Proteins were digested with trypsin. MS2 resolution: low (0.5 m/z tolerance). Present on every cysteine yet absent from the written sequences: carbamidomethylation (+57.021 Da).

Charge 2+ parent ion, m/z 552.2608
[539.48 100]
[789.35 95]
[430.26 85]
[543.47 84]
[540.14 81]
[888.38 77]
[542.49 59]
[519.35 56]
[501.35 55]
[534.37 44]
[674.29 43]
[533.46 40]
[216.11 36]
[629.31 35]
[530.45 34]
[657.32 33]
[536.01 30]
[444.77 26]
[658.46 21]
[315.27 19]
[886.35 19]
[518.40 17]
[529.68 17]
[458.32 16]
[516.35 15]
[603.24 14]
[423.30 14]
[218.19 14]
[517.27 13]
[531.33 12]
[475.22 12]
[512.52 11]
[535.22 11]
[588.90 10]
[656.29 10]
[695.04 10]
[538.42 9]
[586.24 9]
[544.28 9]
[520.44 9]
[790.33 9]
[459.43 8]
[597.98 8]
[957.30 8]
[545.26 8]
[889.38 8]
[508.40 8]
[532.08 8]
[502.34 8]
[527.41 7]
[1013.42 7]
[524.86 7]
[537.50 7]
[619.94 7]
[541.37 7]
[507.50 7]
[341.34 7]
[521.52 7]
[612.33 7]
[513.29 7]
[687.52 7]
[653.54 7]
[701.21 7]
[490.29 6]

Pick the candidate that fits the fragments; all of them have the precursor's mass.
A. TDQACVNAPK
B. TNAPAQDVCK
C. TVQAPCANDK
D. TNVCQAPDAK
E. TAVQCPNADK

Answer: D

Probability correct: 99%
Matched peaks:
b2 216.11
y2 218.19
b3 or y6^2 315.27
y4 430.26
y8^2 444.77
b4 475.22
y5 501.35
y5 isotope 502.34
p-H2O^2 543.47
b5-NH3 586.24
b5 603.24
y6-NH3 612.33
y6 629.31
b6-H2O 656.29
b6-NH3 657.32
b6 674.29
y7 789.35
y7 isotope 790.33
b8 886.35
y8 888.38
y8 isotope 889.38
b9 957.30